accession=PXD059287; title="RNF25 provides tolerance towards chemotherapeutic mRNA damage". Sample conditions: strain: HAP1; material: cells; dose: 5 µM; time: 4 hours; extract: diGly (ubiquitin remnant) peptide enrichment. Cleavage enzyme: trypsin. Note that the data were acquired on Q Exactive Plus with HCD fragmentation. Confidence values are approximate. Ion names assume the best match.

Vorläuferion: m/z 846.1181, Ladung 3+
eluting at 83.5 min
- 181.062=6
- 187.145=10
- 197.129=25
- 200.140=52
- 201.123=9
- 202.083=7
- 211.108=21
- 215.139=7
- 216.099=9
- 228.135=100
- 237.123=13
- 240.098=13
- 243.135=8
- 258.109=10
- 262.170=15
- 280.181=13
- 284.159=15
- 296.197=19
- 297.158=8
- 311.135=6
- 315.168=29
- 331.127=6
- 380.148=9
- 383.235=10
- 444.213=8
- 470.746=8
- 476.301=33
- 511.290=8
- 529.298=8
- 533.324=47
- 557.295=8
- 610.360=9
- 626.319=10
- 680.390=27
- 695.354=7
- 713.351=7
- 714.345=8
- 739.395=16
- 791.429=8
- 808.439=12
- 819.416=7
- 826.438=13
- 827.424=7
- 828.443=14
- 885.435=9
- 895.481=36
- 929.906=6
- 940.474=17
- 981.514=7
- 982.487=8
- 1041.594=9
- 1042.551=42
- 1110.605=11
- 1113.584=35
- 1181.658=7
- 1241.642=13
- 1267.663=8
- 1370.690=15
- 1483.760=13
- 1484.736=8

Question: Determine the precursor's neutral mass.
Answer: Neutral mass = 3 × (m/z − 1.00728) = 2535.332 Da.

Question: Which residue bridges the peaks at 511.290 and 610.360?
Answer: A gap of 99.070 fits valine (V), residue mass 99.068.

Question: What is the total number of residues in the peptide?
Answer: Number of residues: 23.

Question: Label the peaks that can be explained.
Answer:
b2	228.14
a2	200.14
y5	533.32
y9	1042.55
y8	895.48
y10	1113.58
y4	476.30
b3	315.17
y6	680.39
internal PV	197.13
b2-NH3	211.11
internal PVV	296.20
b9	940.47
y12	1370.69
internal SPV	284.16
y2-H2O	262.17
y2	280.18
y11	1241.64
y13	1483.76
internal EQ-H2O	240.10
y7	808.44
internal EQ	258.11
internal PVVSNE	626.32
internal LS	201.12
b6	610.36
internal SQ	216.10
y10 2+	557.30
b3-H2O	297.16
internal EL	243.14
b5	511.29
y7-NH3	791.43
internal SN	202.08
internal EL-CO	215.14
internal SNE	331.13

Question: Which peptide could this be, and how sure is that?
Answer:
#1 NLSPVVSNELLEQAFSQFGPVEK[Label:2H(4)] (near certain, 99%)

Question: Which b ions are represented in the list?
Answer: b2, b3, b5, b6 and b9.

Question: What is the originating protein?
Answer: Paraspeckle component 1 (PSPC1, Q8WXF1), residues 162 to 184.

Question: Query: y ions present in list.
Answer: y2, y4, y5, y6, y7, y8, y9, y10, y11, y12 and y13.